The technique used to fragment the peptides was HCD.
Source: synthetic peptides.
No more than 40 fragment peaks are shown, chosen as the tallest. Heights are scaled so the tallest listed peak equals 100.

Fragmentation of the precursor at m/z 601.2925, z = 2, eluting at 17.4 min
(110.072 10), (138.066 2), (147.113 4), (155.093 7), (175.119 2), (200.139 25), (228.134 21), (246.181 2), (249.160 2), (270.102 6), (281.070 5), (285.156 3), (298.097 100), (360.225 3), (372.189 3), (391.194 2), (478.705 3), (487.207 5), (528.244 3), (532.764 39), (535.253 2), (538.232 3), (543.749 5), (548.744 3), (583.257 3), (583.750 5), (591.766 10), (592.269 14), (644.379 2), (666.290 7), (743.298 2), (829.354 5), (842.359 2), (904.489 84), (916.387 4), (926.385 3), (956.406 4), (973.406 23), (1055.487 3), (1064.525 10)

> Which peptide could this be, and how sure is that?
- HC[+57.0215]PYGQVNVK - secure, 99%

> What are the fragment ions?
298.097 (b2); 904.489 (y8); 532.764 (y9^2); 200.139 (QV-CO internal); 228.134 (QV internal); 1064.525 (y9); 110.072 (Imm-H); 270.102 (a2); 956.406 (b8); 147.113 (y1); 1055.487 (b9); 285.156 (GQV internal); 528.244 (b9^2); 360.225 (y3); 478.705 (b8^2); 644.379 (y6); 743.298 (b6); 842.359 (b7); 246.181 (y2)

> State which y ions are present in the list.
y1, y2, y3, y6, y8 and y9.